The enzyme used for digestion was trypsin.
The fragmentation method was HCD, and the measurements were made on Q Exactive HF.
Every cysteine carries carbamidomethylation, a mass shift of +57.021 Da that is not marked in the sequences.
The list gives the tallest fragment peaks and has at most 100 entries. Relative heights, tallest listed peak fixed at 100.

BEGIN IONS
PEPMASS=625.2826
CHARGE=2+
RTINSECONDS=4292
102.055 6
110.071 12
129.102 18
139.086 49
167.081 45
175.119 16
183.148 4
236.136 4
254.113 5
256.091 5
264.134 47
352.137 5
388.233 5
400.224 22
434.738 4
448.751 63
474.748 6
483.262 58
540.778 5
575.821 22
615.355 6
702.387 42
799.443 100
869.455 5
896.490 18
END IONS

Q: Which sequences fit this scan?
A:
#1 ADS(ph)PPSNLNVR (99%)

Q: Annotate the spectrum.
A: 175.119 (y1 +R) | 388.233 (y3 +NV) | 615.355 (y5 +NL) | 702.387 (y6 +S) | 799.443 (y7 +P) | 400.224 (y7++) | 896.490 (y8 +P) | 448.751 (y8++) | 483.262 (y9-H3PO4++) | 540.778 (y10-H3PO4++) | 256.091 (b3-H3PO4)

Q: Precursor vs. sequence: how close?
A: Compared with the calculated m/z (625.2823), the error amounts to +0.5 ppm.